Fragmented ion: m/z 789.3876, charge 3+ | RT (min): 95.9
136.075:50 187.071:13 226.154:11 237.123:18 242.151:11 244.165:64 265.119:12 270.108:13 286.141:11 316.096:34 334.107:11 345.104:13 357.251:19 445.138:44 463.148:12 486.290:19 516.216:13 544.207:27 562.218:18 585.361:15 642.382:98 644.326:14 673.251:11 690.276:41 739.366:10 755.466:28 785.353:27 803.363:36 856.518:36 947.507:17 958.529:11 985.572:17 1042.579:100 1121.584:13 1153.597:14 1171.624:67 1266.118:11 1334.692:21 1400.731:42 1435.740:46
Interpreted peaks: Y immonium = 136.075 | b2+ = 187.071 | y2-H2O+ = 226.154 | internal TY-CO = 237.123 | internal QI = 242.151 | y2+ = 244.165 | internal TY = 265.119 | b3-CH4SO+ = 270.108 | internal GVE = 286.141 | b3-H2O+ = 316.096 | b3+ = 334.107 | y3+ = 357.251 | b4-H2O+ = 445.138 | b4+ = 463.148 | y4+ = 486.290 | b5-H2O+ = 544.207 | b5+ = 562.218 | y5+ = 585.361 | y6+ = 642.382 | b6-NH3+ = 673.251 | b6+ = 690.276 | b7-CH4SO+ = 739.366 | y7+ = 755.466 | b7-H2O+ = 785.353 | b7+ = 803.363 | y8+ = 856.518 | y9+ = 985.572 | y10+ = 1042.579 | y11-H2O+ = 1153.597 | y11+ = 1171.624 | y12+ = 1334.692 | y13+ = 1435.740
Sequence: EGM(ox)EVQIQTYEGETIGVELPK, 99%
Calculated monoisotopic mass: 2365.1359 Da
Precursor error: +2.1 ppm
Share of listed intensity explained: 88%
Bonds covered: 18 of 20
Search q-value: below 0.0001
Source protein: Elongation factor P (efp, P64038)
Protein's organism: Staphylococcus aureus
Neutral mass: 2365.141 Da

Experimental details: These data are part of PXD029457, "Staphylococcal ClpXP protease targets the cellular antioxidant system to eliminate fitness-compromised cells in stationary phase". Material from Staphylococcus aureus was analysed. Protease for the digest: trypsin. Note that the instrument was Orbitrap Fusion Lumos.